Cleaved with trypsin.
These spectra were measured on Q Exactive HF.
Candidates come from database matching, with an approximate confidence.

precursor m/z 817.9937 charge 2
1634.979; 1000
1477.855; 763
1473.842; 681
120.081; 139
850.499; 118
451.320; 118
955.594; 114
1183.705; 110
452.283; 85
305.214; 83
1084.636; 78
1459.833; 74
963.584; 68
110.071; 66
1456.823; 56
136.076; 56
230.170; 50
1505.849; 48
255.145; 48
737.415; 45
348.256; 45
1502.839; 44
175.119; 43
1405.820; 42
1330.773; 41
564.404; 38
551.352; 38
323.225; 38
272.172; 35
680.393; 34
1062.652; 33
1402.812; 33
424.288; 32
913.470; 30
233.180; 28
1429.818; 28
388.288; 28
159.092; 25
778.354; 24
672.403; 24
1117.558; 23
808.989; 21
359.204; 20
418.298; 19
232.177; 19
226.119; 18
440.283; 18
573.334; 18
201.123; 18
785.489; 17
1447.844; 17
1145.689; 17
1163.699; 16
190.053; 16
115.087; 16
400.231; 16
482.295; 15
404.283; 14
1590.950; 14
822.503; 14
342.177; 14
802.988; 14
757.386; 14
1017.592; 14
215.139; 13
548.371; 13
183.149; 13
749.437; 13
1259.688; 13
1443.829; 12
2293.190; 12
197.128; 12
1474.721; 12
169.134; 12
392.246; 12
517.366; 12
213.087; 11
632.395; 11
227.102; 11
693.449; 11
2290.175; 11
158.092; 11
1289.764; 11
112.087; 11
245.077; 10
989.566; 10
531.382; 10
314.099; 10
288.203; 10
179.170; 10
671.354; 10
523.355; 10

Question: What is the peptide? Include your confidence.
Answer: (tmtpro)-FVEGLIVTLSPR, 0.99

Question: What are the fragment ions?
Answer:
m/z 112.087: Imm-R-NH3
m/z 120.081: Imm-F
m/z 158.092: y_1-NH3
m/z 175.119: y_1
m/z 255.145: y_2-NH3
m/z 272.172: y_2
m/z 305.214: intact tag
m/z 342.177: y_3-NH3
m/z 359.204: y_3
m/z 424.288: a_1
m/z 452.283: b_1
m/z 523.355: a_2
m/z 551.352: b_2
m/z 573.334: y_5
m/z 672.403: y_6
m/z 680.393: b_3
m/z 737.415: b_4
m/z 785.489: y_7
m/z 808.989: precursor-H2O++
m/z 822.503: a_5
m/z 850.499: b_5
m/z 955.594: y_9
m/z 963.584: b_6
m/z 1062.652: b_7
m/z 1084.636: y_10
m/z 1145.689: b_8-H2O
m/z 1163.699: b_8
m/z 1183.705: y_11
m/z 1634.979: precursor